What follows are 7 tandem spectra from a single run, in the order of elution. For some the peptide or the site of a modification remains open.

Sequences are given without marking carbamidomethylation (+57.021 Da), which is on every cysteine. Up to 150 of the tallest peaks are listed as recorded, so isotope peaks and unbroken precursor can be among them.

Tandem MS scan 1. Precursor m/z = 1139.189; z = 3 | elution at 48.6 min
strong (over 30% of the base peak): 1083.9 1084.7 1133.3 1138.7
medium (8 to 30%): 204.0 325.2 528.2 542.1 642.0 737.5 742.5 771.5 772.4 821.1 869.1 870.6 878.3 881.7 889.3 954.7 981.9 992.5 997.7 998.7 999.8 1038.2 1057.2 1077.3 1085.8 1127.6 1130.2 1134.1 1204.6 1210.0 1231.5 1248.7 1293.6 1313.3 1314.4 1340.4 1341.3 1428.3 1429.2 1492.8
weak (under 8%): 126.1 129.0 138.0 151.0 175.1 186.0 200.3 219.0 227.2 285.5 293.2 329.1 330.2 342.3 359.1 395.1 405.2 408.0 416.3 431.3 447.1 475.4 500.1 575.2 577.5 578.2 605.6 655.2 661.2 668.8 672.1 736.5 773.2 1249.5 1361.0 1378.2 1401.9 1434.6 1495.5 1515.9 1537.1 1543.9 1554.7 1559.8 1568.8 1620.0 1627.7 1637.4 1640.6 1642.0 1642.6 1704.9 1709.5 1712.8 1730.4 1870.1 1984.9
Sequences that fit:
#1 TGGNTETETEEVPEASEEEIEAPVQ(deam)EEKPQK [35%]
#2 TGGNTETETEEVPEASEEEIEAPVQEEKPQK isolated at M+1 [35%]
#3 TGGNTETETEEVPEASEEEIEAPVQEEKPQ(deam)K [10%]
Precursor neutral mass: 3414.545 Da
Matched peaks under the best match:
ion	m/z
y1-H2O+	129.0
y2++	138.0
b4+	330.2
b5+	431.3
y4+	500.1
b6-H2O+ or y9++	542.1
b7+	661.2
b8-H2O+	772.4
b8-H2O+ M+1	773.2
b17++	881.7
y19++	1084.7
precursor-H2O+++	1133.3
b12-NH3+	1231.5
b12+	1248.7
b12+ M+1	1249.5
y23++	1313.3
y24++	1378.2
y27++	1543.9

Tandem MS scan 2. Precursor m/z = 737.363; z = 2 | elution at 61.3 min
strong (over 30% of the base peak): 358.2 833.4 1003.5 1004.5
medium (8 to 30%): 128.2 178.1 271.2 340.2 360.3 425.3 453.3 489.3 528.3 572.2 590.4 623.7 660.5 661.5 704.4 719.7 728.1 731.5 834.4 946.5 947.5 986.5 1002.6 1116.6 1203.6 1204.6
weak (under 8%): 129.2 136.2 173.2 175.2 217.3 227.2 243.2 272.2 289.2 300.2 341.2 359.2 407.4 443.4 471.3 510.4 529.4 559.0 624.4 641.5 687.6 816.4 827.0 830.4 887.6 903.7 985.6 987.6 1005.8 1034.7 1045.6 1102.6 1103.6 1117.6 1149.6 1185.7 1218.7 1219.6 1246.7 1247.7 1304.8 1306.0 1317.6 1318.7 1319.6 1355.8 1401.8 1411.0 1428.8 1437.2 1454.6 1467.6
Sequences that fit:
#1 (ac)-LDSIGLENTEANR [85%]
Intensity explained: 70%; Precursor neutral mass: 1472.711 Da
Matched peaks:
ion	m/z
a1+	128.2
y1+	175.2
a2+	243.2
b2+	271.2
y2+	289.2
b3-H2O+	340.2
b3+	358.2
b3+ M+1	359.2
y3+	360.3
a4+	443.4
b4-H2O+	453.3
y4+	489.3
b5-H2O+	510.4
b5+	528.3
b5+ M+1	529.4
y10++	559.0
y5-H2O+	572.2
y5+	590.4
b6+	641.5
y6+	704.4
y7-NH3+	816.4
y7+	833.4
y7+ M+1	834.4
y8+	946.5
y8+ M+1	947.5
y9-NH3+	986.5
y9-NH3+ M+1	987.6
y9+	1003.5
y9+ M+1	1004.5
y10+	1116.6
y10+ M+1	1117.6
y11+	1203.6
y11+ M+1	1204.6
y12+	1318.7

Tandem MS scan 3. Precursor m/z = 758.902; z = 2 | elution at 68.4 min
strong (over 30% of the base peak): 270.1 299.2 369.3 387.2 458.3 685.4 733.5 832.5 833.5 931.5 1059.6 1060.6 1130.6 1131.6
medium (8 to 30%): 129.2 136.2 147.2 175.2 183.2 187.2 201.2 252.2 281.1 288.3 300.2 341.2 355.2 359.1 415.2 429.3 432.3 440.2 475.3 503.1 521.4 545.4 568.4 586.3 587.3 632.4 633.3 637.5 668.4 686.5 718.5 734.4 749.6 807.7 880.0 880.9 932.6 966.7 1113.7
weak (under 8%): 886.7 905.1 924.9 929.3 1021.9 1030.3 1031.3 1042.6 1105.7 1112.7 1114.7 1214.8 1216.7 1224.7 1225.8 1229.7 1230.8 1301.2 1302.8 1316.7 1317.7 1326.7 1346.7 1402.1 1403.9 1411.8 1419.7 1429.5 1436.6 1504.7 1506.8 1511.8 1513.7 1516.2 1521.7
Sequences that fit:
#1 (ac)-ASSVAQVVTSLQER [85%]
Intensity explained: 71%; Species: Arabidopsis thaliana; Precursor neutral mass: 1515.789 Da
Matched peaks:
ion	m/z
y1+	175.2
b2-H2O+	183.2
b2+	201.2
b3-H2O+	270.1
b3+	288.3
b4-H2O+	369.3
b4+	387.2
y3-NH3+	415.2
y3+	432.3
b5-H2O+	440.2
b5+	458.3
y9-H2O++	521.4
y4+	545.4
b6-H2O+	568.4
b6+	586.3
b6+ M+1	587.3
y5+	632.4
y5+ M+1	633.3
b7-NH3+	668.4
b7+	685.4
b7+ M+1	686.5
y6+	733.5
y6+ M+1	734.4
y7+	832.5
y7+ M+1	833.5
y8+	931.5
y8+ M+1	932.6
y9-NH3+	1042.6
y9+	1059.6
y9+ M+1	1060.6
y10-H2O+	1112.7
y10-NH3+	1113.7
y10-NH3+ M+1	1114.7
y10+	1130.6
y10+ M+1	1131.6
y11+	1229.7
y11+ M+1	1230.8
y12+	1316.7
y12+ M+1	1317.7

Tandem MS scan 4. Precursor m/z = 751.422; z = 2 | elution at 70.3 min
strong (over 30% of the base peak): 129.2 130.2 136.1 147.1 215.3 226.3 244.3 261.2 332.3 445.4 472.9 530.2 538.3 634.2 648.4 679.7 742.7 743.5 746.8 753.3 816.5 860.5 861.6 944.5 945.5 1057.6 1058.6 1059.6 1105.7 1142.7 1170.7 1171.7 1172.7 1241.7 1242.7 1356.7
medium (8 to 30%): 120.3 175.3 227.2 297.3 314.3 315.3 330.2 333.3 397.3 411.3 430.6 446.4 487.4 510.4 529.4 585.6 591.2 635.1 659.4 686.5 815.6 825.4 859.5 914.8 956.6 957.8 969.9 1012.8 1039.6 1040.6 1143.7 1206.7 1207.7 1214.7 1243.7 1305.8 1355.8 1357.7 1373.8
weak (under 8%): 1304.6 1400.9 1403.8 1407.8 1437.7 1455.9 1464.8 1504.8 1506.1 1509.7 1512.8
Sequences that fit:
#1 (+26)-IRDLYEQLIANK [40%]
Precursor neutral mass: 1500.829 Da
Matched peaks:
ion	m/z
y1-H2O+	129.2
Y immonium	136.1
y1+	147.1
y2+	261.2
y3+	332.3
b3+	411.3
y4+	445.4
b7++	472.9
b8++	529.4
a5+	659.4
y6+	686.5
precursor-H2O++	742.7
y7+	815.6
b6+	816.5
b7+	944.5
b7+ M+1	945.5
b8-H2O+	1039.6
b8+	1057.6
b8+ M+1	1058.6
b9+	1170.7
b9+ M+1	1171.7
y10+	1206.7
y10+ M+1	1207.7
b10+	1241.7
b10+ M+1	1242.7
b11+	1355.8

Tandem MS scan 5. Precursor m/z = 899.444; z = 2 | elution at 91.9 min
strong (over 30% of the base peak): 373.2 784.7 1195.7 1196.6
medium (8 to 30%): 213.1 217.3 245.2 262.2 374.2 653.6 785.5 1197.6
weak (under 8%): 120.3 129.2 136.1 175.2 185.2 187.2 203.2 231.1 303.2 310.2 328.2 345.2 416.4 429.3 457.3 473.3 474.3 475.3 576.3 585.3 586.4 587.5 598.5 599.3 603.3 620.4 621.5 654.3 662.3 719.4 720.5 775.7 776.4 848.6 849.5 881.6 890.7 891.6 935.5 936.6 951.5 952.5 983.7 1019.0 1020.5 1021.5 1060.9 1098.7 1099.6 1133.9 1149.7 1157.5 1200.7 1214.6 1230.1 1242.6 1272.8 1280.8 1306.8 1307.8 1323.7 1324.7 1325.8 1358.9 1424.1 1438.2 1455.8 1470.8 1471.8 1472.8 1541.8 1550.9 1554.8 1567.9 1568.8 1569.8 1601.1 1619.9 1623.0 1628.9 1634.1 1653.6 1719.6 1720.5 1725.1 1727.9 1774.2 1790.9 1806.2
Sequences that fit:
#1 (ac)-STPFQPYSEVFGIQR [55%]
#2 (ac)-STPFQPYSEVFGLQR [15%]
These differ only by I and L, which have the same mass.
Precursor neutral mass: 1796.873 Da
Matched peaks under the best match:
ion	m/z
F immonium	120.3
Y immonium	136.1
y1+	175.2
a2+	203.2
b2-H2O+	213.1
b2+	231.1
y2+	303.2
b3-H2O+	310.2
b3+	328.2
y3+	416.4
b4-H2O+	457.3
y4+	473.3
b5-H2O+	585.3
y10++	598.5
y5+	620.4
y5+ M+1	621.5
y11-H2O++	653.6
y6+	719.4
y13++	784.7
y7+	848.6
precursor-H2O++	890.7
y8+	935.5
y8+ M+1	936.6
y9+	1098.7
y9+ M+1	1099.6
y10+	1195.7
y10+ M+1	1196.6
b11-H2O+	1307.8
y11+	1323.7
y11+ M+1	1324.7
y12+	1470.8
y12+ M+1	1471.8
y13+	1567.9
y13+ M+1	1568.8

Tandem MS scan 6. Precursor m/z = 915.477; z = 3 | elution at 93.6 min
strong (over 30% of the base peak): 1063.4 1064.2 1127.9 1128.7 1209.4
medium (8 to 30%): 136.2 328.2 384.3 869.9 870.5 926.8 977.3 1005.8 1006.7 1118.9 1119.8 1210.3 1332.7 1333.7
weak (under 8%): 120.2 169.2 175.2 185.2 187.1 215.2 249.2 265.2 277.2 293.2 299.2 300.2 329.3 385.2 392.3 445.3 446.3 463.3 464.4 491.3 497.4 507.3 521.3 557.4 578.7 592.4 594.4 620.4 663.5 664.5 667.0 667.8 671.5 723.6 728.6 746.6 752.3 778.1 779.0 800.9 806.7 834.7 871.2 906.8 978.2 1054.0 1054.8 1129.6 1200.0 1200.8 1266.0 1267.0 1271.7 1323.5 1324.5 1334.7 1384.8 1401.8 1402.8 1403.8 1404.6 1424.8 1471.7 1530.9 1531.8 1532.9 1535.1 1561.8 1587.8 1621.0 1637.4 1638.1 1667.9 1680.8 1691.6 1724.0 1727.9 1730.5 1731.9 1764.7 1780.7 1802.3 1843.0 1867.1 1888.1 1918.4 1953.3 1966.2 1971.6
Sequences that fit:
#1 VDLYEN(deam)GTIAIVEAVSPELGNRVER [85%]
Intensity explained: 56%; Precursor neutral mass: 2743.409 Da
Matched peaks:
ion	m/z
Y immonium	136.2
y1+	175.2
a2+	187.1
b2+	215.2
a3+	300.2
b3+	328.2
a4+	463.3
b4+	491.3
b5+	620.4
y13++	728.6
y21+++	752.3
y14++	778.1
y22+++	806.7
y15++	834.7
y16++	869.9
y17++	926.8
y18++	977.3
y19++	1005.8
y20++	1063.4
y21-H2O++	1118.9
y21++	1127.9
y22++	1209.4
y23++	1266.0
b12-H2O+	1271.7
y24++	1323.5

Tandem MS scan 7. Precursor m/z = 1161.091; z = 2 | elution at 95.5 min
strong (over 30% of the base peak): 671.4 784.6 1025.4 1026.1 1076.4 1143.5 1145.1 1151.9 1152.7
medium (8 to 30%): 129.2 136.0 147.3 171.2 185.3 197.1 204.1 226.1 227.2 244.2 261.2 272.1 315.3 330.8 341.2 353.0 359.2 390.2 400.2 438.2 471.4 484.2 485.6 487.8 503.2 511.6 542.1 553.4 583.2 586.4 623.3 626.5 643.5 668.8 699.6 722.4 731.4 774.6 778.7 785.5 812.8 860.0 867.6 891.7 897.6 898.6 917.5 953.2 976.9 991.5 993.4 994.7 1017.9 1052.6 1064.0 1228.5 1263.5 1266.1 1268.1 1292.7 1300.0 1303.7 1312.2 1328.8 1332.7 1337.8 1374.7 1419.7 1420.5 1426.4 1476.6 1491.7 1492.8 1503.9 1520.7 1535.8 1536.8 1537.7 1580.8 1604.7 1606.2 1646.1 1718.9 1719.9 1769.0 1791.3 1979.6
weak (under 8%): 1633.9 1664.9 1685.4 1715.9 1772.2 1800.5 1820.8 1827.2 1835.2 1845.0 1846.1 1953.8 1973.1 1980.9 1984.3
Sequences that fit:
#1 GITPYANLYH(ox)YDLPLALENK [70%]
Precursor neutral mass: 2320.167 Da
Matched peaks:
ion	m/z
y1-H2O+	129.2
Y immonium	136.0
y1+	147.3
b2+	171.2
a3+ or y2-NH3+	244.2
y2+	261.2
b3+	272.1
a4+	341.2
y3+	390.2
y4+	503.2
y7+	784.6
y7+ M+1	785.5
y14++	860.0
y8+	897.6
b9+	993.4
y9-H2O+	994.7
y17++	1025.4
y18++	1076.4
precursor-H2O++	1151.9
b11-NH3+	1292.7
y11+	1328.8
y12+	1491.7
y12+ M+1	1492.8
b13-NH3+	1520.7
y13+	1604.7
y14+	1718.9
y14+ M+1	1719.9

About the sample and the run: Species sampled: Arabidopsis thaliana. The sample: material: seedlings; time: 10 days old. Proteins were cut into peptides with trypsin. The instrument in this experiment was Orbitrap Fusion. Fragments were measured at unit resolution, so match them within 0.5 m/z.